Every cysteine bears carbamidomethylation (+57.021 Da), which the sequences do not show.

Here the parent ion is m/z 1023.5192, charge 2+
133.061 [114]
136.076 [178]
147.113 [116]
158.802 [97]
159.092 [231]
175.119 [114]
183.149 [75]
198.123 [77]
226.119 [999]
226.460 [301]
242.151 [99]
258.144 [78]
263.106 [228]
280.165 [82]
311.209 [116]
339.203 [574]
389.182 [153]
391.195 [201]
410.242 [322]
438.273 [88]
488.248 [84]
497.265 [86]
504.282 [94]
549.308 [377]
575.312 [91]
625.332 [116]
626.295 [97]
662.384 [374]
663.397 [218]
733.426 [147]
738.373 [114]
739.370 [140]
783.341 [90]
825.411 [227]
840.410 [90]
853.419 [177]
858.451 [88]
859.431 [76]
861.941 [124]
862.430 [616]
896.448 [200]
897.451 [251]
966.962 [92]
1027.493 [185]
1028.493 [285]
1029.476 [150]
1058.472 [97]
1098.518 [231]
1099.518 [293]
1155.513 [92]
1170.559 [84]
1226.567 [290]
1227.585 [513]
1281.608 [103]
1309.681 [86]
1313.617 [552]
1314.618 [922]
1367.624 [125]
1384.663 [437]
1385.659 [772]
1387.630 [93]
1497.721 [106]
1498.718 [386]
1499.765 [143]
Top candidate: (-17.03)-QVLPQLASGAAMASYALSER (prob. 99%)
PTMs: cyclisation to pyroglutamate on the N-terminus
Molecular formula: C89H144N24O29S
Explained intensity: 40%
Residues the ladder does not order: Q1-L3, P4-Q5, G9-A10, S18-E19
Identified fragments: 175.119 is y1, 391.195 is y3, 504.282 is y4, 575.312 is y5, 738.373 is y6, 825.411 is y7, 896.448 is y8, 1027.493 is y9, 1098.518 is y10, 1226.567 is y12, 1313.617 is y13, 1384.663 is y14, 1497.721 is y15, 861.941 is y17^2, 549.308 is b5, 662.384 is b6, 733.426 is b7, 1367.624 is y14-17, 853.419 is y17-17^2, 339.203 is internal LPQ, 410.242 is internal PQLA, 438.273 is internal VLPQ, 136.076 is Y immonium, 1099.518 is y10 isotope

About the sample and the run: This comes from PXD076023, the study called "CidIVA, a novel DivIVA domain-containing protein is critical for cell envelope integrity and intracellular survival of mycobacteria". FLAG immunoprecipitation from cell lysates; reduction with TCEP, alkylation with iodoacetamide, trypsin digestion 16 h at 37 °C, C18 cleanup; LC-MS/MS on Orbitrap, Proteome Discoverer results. Sample conditions: organism: Mycobacterium smegmatis; material: cell lysate immunoprecipitate; treatment: anti-FLAG pull-down; time: 12 h growth. For digestion, trypsin was used. Setup: orbitrap, HCD.